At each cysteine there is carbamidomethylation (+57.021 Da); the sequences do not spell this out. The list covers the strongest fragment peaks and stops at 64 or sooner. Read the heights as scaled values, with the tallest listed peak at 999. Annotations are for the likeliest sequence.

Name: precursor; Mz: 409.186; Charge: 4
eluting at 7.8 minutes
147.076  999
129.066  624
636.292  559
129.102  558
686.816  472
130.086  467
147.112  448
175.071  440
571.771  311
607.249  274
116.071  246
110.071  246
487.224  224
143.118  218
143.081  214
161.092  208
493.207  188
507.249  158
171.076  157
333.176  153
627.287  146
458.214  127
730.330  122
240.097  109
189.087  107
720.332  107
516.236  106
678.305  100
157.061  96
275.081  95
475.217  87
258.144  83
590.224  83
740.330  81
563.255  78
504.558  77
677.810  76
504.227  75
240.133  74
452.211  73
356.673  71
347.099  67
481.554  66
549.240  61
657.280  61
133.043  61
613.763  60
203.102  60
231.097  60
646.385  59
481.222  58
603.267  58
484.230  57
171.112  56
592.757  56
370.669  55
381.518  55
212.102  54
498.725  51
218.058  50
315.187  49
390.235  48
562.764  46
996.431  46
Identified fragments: y1 (147.11), y3 (333.18), y4 (493.21), y5 (607.25), y6 (720.33), y8(2+) (507.25), y9(2+) (571.77), y9(3+) (381.52), y10(2+) (636.29), y11(2+) (686.82), y11(3+) (458.21), y12(2+) (730.33), y12(3+) (487.22), y13(3+) (516.24), b2 (175.07), y1-H2O (129.10), y1-NH3 (130.09), y2-H2O (258.14), y5-NH3 (590.22), y9-H2O(2+) (562.76), y9-NH3(2+) (563.26), y10-H2O(2+) (627.29), y11-H2O(2+) (677.81), y11-NH3(2+) (678.31), b2-H2O (157.06), a2 (147.08), int ST-CO (161.09), int ST-H2O (171.08), int ST (189.09), int TE-CO (203.10), int CG (218.06), int TE (231.10), int NC (275.08), int CGE (347.10), H immonium (110.07), C(cam) immonium (133.04)
Peptide matches:
- SSSTEERHLNCGEK (very strong)
Monoisotopic mass: 1632.7162 Da | Explained intensity: 73% | Protein match: Semenogelin-2 (SEMG2, Q02383) | Location: 350-363 | Stretches of unproven order: R7-H8, G12-E13

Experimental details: Species sampled: Homo sapiens. Experimental condition: material: seminal plasma. Fragmentation type: HCD.